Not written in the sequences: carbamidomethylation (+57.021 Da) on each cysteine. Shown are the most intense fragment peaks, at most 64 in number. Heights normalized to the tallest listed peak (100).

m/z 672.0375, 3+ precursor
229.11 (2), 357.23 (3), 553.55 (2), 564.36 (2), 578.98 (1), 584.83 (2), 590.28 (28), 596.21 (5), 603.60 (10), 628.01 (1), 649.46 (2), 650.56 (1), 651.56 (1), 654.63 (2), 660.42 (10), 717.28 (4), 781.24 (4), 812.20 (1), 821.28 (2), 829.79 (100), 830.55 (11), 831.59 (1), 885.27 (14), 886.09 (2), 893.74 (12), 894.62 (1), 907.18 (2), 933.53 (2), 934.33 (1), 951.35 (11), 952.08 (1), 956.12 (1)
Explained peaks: b(3) = 357.23, y(15)-H2O^3 = 590.28, y(15)^3 = 596.21, y(10)^2 = 603.60, y(12)^2 = 717.28, y(13)^2 = 781.24, y(14)^2 = 829.79, y(15)^2 = 893.74, y(16)^2 = 951.35
Rank 1: LDQPQNISIDKINQFLK, 99%
Mods: none
Elemental formula: C90H148N24O28
Calculated mass: 2013.0895 Da
Error: +0.6 ppm
Matched intensity: 73%
Precursor neutral mass: 2013.091 Da
Order not fixed by the main ion series: N6-I7, S8-K17

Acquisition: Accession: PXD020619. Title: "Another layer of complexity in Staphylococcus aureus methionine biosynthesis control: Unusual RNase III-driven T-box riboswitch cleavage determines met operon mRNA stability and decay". The sample derives from Staphylococcus aureus subsp. aureus str. Newman. Enzymatic digestion was performed using trypsin. Fragmented using CID. Fragment m/z values are accurate only to about 0.5.